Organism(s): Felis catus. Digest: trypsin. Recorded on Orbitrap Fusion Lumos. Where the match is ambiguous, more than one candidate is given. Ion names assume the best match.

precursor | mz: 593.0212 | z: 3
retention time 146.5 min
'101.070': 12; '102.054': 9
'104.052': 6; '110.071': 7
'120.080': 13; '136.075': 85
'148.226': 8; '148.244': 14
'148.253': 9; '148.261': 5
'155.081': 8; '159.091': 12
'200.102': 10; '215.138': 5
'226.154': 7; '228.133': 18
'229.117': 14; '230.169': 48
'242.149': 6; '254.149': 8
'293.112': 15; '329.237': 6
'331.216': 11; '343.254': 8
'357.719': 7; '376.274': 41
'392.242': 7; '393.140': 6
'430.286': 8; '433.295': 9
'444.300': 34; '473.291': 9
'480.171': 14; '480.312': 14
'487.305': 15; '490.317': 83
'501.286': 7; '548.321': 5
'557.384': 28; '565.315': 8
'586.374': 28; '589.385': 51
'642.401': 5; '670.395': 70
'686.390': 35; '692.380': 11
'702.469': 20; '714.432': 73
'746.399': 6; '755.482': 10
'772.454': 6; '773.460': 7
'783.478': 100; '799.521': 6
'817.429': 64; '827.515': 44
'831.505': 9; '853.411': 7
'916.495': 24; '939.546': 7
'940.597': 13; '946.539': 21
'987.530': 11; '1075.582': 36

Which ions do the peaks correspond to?
m/z 376.274: y1 +K[+229.1629]
m/z 490.317: y2 +N
m/z 589.385: y3 +V
m/z 702.469: y4 +L
m/z 831.505: y5 +E
m/z 331.216: b1 +[+229.1629]-T
m/z 444.300: b2 +L
m/z 670.395: b4 +PE
m/z 783.478: b5 +L
m/z 946.539: b6 +Y
m/z 1075.582: b7 +E
m/z 473.291: y2-NH3
m/z 642.401: a4
m/z 755.482: a5
m/z 293.112: int YE
m/z 102.054: Imm-E
m/z 136.075: Imm-Y
m/z 230.169: cleaved tag

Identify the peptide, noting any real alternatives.
[+229.1629]-TLPELYELVNK[+229.1629] (99%)

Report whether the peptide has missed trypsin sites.
No.

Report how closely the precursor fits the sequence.
Expected m/z 593.0219; deviation -1.2 ppm.

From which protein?
Alpha-L-fucosidase (FUCA2, A0ABI7WXS8), residues 211 to 221.

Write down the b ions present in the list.
b1, b2, b4, b5, b6 and b7.